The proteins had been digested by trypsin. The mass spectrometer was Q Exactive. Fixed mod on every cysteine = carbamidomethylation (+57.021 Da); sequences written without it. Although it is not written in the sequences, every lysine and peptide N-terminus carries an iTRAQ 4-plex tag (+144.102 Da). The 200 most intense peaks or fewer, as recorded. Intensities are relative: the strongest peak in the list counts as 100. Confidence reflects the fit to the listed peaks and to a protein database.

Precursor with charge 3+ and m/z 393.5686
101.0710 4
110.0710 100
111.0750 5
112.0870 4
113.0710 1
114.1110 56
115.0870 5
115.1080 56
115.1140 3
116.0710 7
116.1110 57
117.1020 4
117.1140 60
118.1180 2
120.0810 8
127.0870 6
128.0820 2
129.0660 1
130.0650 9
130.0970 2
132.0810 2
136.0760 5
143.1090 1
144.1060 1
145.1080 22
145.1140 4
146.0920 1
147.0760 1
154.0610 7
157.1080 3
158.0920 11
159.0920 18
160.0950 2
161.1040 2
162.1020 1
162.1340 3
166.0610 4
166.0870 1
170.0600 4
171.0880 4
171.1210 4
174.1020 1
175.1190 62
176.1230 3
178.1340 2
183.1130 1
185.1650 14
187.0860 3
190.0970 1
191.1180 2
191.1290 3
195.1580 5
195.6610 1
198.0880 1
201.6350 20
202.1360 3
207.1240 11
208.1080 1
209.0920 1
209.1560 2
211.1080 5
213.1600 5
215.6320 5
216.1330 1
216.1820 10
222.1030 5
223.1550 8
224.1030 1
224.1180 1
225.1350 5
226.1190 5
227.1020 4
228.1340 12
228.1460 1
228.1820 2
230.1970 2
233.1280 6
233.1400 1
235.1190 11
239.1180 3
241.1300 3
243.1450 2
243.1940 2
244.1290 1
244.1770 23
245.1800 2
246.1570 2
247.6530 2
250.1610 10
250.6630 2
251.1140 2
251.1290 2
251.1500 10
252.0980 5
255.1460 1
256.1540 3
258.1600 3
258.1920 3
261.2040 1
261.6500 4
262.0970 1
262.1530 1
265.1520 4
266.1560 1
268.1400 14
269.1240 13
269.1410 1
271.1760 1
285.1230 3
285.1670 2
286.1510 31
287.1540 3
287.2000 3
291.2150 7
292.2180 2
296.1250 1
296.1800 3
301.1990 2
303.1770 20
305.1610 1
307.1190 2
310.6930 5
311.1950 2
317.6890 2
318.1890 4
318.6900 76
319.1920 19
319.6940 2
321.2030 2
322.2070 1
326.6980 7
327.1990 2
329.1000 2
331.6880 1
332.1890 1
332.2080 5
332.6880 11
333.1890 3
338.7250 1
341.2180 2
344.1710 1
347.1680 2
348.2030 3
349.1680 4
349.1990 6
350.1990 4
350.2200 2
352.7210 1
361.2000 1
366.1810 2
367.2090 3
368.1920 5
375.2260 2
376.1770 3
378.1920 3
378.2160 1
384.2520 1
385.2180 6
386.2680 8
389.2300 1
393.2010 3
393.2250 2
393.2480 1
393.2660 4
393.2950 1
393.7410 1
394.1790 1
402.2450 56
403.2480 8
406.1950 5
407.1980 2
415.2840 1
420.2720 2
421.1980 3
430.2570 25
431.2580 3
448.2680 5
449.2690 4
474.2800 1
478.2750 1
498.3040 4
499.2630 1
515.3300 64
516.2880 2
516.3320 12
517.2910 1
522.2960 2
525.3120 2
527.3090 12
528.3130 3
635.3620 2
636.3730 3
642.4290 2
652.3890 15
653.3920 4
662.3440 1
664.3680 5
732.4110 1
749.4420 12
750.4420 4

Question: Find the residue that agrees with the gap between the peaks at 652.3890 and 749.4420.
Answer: Here the gap is 97.0530, a match for proline (P) with its residue mass of 97.0528.

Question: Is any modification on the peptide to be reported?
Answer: None to report.

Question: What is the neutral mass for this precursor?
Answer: A neutral mass of 1177.684 Da follows from (m/z − 1.00728) × 3.

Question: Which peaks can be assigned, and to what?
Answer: 175.1190: y1 +R; 303.1770: y2 +Q; 402.2450: y3 +V; 515.3300: y4 +L; 652.3890: y5 +H; 326.6980: y5 2+; 749.4420: y6 +P; 375.2260: y6 2+; 244.1770: b1 +V; 430.2570: b2 +W; 527.3090: b3 +P; 664.3680: b4 +H; 332.6880: b4 2+; 389.2300: b5 2+ +L; 157.1080: y1-H2O; 158.0920: y1-NH3; 285.1670: y2-H2O; 286.1510: y2-NH3; 385.2180: y3-NH3; 498.3040: y4-NH3; 635.3620: y5-NH3; 732.4110: y6-NH3; 216.1820: a1; 636.3730: a4; 185.1650: internal-LV-CO; 207.1240: internal-PH-CO; 213.1600: internal-LV; 223.1550: internal-HL-CO; 228.1340: internal-VQ; 235.1190: internal-PH; 251.1500: internal-HL; 341.2180: internal-LVQ; 348.2030: internal-PHL; 350.2200: internal-HLV; 421.1980: internal-WPH; 478.2750: internal-HLVQ; 101.0710: immonium Q; 110.0710: immonium H; 112.0870: immonium R-NH3; 159.0920: immonium W; 145.1080: tag ion; 114.1110: reporter; 115.1080: reporter; 115.1140: reporter; 116.1110: reporter; 117.1020: reporter; 117.1140: reporter; 111.0750: immonium H isotope; 118.1180: reporter isotope; 160.0950: immonium W isotope; 176.1230: y1 isotope; 245.1800: b1 isotope; 287.1540: y2-NH3 isotope; 327.1990: y5 2+ isotope; 333.1890: b4 2+ isotope; 403.2480: y3 isotope; 431.2580: b2 isotope; 516.3320: y4 isotope; 528.3130: b3 isotope; 653.3920: y5 isotope; 750.4420: y6 isotope

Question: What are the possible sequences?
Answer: VWPHLVQR (prob. 0.99)

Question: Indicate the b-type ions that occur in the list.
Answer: b1, b2, b3, b4 and b5.

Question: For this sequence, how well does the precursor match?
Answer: Since the calculated m/z is 393.5687, the error works out to -0.2 ppm.